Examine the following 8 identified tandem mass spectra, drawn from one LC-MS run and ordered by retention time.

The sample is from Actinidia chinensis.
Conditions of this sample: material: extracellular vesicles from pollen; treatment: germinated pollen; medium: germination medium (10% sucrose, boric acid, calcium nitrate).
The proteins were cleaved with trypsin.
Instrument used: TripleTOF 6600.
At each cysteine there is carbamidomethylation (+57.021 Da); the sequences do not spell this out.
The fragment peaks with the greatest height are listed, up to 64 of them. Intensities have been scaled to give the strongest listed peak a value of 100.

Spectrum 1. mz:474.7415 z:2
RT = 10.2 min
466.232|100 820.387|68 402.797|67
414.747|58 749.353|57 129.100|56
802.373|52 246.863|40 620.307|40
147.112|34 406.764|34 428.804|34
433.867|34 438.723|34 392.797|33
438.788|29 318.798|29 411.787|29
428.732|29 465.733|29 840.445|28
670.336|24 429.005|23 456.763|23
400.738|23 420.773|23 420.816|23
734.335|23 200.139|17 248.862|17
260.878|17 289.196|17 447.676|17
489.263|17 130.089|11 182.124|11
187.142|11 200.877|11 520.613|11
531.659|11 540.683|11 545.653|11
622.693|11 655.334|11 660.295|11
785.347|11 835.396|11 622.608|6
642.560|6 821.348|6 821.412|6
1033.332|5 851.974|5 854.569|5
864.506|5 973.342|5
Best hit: KAEMAEAAK (prob. 90%)
Marked peaks: 130.089 [y_1-NH3], 147.112 [y_1], 200.139 [b_2], 465.733 [parent-H2O^2], 466.232 [parent-NH3^2], 489.263 [y_5], 620.307 [y_6], 660.295 [b_6], 749.353 [y_7], 785.347 [b_8-NH3], 802.373 [b_8], 820.387 [y_8]

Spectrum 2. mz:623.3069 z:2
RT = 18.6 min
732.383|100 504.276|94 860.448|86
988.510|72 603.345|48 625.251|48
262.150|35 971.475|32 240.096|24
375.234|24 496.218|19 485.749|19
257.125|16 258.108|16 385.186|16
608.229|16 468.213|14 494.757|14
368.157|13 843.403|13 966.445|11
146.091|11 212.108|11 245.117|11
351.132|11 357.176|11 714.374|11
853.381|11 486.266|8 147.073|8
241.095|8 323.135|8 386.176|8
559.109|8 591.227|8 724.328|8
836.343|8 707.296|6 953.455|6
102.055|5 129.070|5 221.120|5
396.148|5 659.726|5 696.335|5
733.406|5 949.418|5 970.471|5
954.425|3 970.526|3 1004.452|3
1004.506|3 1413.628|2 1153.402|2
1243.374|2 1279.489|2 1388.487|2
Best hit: EQQQEVELSR (prob. 99%)
Marked peaks: 102.055 [a_1], 240.096 [b_2-H2O], 257.125 [int(QQ)], 258.108 [b_2], 262.150 [y_2], 357.176 [int(QEV)], 368.157 [b_3-H2O], 375.234 [y_3], 485.749 [y_8-H2O^2], 486.266 [y_4-H2O], 494.757 [y_8^2], 496.218 [b_4-H2O], 504.276 [y_4], 603.345 [y_5], 625.251 [b_5-H2O], 714.374 [y_6-H2O], 724.328 [b_6-H2O], 732.383 [y_6], 860.448 [y_7], 966.445 [b_8-H2O], 971.475 [y_8-NH3], 988.510 [y_8]

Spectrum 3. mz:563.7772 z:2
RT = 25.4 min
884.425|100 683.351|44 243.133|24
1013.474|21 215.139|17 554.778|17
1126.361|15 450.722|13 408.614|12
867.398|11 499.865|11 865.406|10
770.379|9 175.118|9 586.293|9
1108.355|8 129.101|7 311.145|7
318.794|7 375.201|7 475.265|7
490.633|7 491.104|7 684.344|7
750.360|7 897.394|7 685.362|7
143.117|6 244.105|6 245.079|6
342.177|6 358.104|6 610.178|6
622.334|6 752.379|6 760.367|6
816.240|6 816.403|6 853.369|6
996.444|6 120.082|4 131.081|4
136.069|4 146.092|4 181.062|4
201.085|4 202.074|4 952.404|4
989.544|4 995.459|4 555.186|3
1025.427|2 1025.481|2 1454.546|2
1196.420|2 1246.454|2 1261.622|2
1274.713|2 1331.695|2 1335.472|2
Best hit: IENSPYTFR (prob. 99%)
Marked peaks: 120.082 [F immonium], 175.118 [y_1], 215.139 [a_2], 243.133 [b_2], 342.177 [y_5^2], 554.778 [parent-H2O^2], 586.293 [y_4], 683.351 [y_5], 752.379 [y_6-H2O], 770.379 [y_6], 867.398 [y_7-NH3], 884.425 [y_7], 995.459 [y_8-H2O], 996.444 [y_8-NH3], 1013.474 [y_8]

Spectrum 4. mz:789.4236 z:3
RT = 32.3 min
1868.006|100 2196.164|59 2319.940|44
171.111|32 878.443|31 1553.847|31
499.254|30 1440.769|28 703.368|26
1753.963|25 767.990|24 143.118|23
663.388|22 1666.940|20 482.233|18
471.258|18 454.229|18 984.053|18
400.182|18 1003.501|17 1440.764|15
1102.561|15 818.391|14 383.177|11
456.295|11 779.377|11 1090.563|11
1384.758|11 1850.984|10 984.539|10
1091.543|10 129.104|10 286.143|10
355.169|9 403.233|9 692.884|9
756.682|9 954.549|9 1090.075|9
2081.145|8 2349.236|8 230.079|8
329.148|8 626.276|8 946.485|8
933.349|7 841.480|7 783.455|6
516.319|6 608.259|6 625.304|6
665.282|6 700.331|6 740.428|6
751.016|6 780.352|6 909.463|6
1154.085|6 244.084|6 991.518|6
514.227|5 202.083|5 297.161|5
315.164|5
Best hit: AVDNVNSIIGPALVGKDPTEQTK (prob. 99%)
Marked peaks: 129.104 [y_1-H2O], 143.118 [a_2], 171.111 [b_2], 202.083 [int(NS)], 230.079 [int(DN)], 286.143 [b_3], 329.148 [int(VDN)], 400.182 [b_4], 471.258 [a_5], 482.233 [b_5-NH3], 499.254 [b_5], 700.331 [b_7], 703.368 [y_6], 818.391 [y_7], 909.463 [b_9-NH3], 946.485 [y_8], 984.053 [y_19^2], 1003.501 [y_9], 1090.075 [y_21-NH3^2], 1102.561 [y_10], 1440.769 [y_14], 1553.847 [y_15], 1666.940 [y_16], 1753.963 [y_17], 1850.984 [y_18-NH3], 1868.006 [y_18], 2081.145 [y_20], 2196.164 [y_21]

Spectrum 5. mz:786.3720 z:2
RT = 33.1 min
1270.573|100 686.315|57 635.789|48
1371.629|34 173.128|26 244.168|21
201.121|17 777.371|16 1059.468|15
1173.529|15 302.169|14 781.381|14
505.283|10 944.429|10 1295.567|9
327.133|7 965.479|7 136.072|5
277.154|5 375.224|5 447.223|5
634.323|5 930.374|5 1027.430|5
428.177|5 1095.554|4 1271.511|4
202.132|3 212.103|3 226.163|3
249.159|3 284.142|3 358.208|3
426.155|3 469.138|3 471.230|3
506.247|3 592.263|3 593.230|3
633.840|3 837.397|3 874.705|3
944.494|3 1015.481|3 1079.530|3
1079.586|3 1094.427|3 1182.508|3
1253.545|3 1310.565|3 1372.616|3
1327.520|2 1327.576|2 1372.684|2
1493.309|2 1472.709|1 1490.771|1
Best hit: TVTPNDYFEFNPK (prob. 99%)
Marked peaks: 173.128 [a_2], 201.121 [b_2], 212.103 [int(PN)], 244.168 [y_2], 302.169 [b_3], 358.208 [y_3], 428.177 [int(TPND)], 505.283 [y_4], 634.323 [y_5], 635.789 [y_10^2], 686.315 [y_11^2], 777.371 [parent-H2O^2], 781.381 [y_6], 1059.468 [y_8], 1173.529 [y_9], 1253.545 [y_10-NH3], 1270.573 [y_10], 1310.565 [b_11-H2O], 1371.629 [y_11]

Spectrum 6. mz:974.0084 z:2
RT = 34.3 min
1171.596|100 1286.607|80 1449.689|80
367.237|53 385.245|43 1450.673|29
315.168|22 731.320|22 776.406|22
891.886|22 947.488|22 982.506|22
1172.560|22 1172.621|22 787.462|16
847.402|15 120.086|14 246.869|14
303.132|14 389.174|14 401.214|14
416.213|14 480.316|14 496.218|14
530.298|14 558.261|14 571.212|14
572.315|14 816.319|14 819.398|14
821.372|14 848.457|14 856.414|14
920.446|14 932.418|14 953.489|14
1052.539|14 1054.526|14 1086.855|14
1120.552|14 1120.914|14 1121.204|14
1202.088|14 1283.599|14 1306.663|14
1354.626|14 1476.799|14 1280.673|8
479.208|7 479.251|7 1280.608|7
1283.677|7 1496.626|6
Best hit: ALISIYDPQVSEDQIQK (prob. 90%)
Marked peaks: 367.237 [b_4-H2O], 385.245 [b_4], 479.208 [int(SIYD)], 480.316 [b_5-H2O], 776.406 [b_7], 847.402 [y_7], 1171.596 [y_10], 1286.607 [y_11], 1449.689 [y_12]

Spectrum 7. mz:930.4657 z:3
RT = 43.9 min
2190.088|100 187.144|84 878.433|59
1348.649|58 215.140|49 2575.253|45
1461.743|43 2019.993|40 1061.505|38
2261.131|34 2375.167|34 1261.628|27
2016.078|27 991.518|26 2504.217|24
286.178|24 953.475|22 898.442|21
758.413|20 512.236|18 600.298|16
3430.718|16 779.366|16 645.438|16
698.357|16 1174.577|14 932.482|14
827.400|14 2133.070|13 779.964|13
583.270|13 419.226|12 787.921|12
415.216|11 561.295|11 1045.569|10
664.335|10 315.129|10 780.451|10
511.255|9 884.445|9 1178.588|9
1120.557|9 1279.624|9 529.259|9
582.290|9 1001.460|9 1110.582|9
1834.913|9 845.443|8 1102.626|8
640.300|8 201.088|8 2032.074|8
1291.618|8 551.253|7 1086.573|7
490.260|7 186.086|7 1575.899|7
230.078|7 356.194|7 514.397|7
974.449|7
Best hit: TLAENAGLNAMEIISSLYAEHAAGNTK (prob. 99%)
Marked peaks: 186.086 [int(NA)], 187.144 [a_2], 201.088 [int(AE)], 215.140 [b_2], 286.178 [b_3], 315.129 [int(AEN)], 356.194 [int(NAGL)], 415.216 [b_4], 419.226 [y_4], 490.260 [y_5], 511.255 [b_5-H2O], 512.236 [b_5-NH3], 529.259 [b_5], 561.295 [y_6], 582.290 [b_6-H2O], 583.270 [b_6-NH3], 600.298 [b_6], 640.300 [b_7-NH3], 698.357 [y_7], 787.921 [y_15^2], 827.400 [y_8], 884.445 [b_9], 898.442 [y_9], 953.475 [y_18^2], 1061.505 [y_10], 1174.577 [y_11], 1261.628 [y_12], 1279.624 [y_25-NH3^2], 1348.649 [y_13], 1461.743 [y_14], 1834.913 [y_17], 2019.993 [y_19], 2133.070 [y_20], 2190.088 [y_21], 2261.131 [y_22], 2375.167 [y_23], 2504.217 [y_24], 2575.253 [y_25]

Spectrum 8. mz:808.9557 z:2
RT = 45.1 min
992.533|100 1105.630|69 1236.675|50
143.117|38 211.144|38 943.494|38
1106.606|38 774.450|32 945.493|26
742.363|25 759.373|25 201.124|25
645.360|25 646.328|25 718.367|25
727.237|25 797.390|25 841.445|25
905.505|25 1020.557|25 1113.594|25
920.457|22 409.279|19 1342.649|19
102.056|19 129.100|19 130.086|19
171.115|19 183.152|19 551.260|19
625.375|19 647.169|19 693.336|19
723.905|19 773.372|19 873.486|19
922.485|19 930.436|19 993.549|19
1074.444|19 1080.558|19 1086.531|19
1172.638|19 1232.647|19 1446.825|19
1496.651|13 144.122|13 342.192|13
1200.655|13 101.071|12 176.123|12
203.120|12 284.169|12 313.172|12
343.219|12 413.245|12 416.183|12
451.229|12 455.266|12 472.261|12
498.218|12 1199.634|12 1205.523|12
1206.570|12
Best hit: GLPIMLSFIEQIQK (prob. 90%)
Marked peaks: 101.071 [Q immonium], 102.056 [E immonium], 130.086 [y_1-NH3], 143.117 [a_2], 171.115 [b_2], 625.375 [b_6], 645.360 [y_5], 723.905 [y_12^2], 905.505 [y_7], 992.533 [y_8], 1105.630 [y_9], 1236.675 [y_10], 1446.825 [y_12]